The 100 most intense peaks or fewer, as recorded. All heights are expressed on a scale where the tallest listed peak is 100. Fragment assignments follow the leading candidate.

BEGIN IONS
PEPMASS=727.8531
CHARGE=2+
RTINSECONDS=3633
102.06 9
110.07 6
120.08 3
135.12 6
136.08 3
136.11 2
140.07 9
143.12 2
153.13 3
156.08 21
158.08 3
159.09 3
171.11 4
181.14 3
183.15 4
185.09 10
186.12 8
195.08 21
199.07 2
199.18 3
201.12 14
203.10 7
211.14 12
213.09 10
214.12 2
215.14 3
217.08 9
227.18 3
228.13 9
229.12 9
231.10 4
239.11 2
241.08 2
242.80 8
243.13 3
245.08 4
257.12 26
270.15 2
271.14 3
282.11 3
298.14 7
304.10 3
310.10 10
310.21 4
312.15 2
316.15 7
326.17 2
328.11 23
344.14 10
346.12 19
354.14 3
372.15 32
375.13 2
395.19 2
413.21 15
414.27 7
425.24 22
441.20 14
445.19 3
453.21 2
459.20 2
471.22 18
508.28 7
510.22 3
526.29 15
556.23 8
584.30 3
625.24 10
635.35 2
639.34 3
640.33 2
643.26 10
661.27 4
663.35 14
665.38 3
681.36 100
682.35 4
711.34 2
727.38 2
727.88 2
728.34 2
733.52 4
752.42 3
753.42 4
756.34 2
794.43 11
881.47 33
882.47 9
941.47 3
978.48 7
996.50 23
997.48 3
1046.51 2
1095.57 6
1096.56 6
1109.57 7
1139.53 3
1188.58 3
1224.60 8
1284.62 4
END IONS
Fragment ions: 156.08: y1 | 257.12: y2 | 372.15: y3 | 471.22: y4 | 584.30: y5 | 681.36: y6 | 794.43: y7 | 881.47: y8 | 996.50: y9 | 1109.57: y10 | 1224.60: y11 | 231.10: b2 | 346.12: b3 | 459.20: b4 | 661.27: b6 | 239.11: y2-H2O | 354.14: y3-H2O | 453.21: y4-H2O | 663.35: y6-H2O | 978.48: y9-H2O | 213.09: b2-H2O | 328.11: b3-H2O | 441.20: b4-H2O | 556.23: b5-H2O | 643.26: b6-H2O | 756.34: b7-H2O | 102.06: a1 | 203.10: a2 | 183.15: internal LP-CO | 199.07: internal TN[Deamidated]-H2O | 201.12: internal SL | 211.14: internal LP | 217.08: internal TN[Deamidated] | 229.12: internal N[Deamidated]L | 298.14: internal LDS-H2O | 310.21: internal PLV | 316.15: internal LDS | 344.14: internal N[Deamidated]LD | 425.24: internal PLVD | 445.19: internal TN[Deamidated]LD | 110.07: imm. H | 882.47: y8+i
Top candidate: ETN[Deamidated]LDSLPLVDTH 0.99
Chemical formula: C62H99N15O25 | Error: -1.4 ppm | Bond coverage: 11 of 12 | Organism: Homo sapiens

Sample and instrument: Species: Homo sapiens. Sample details: strain: HCA2-hTert; material: primary fibroblasts; genotype: ATG7 knockout; treatment: heavy SILAC labeling (13C6 Arg, 13C6 Lys); time: 6 days of labeling; medium: SILAC MEM with 15% dialyzed FBS; setting: confluent quiescent culture. Precursors were fragmented using HCD.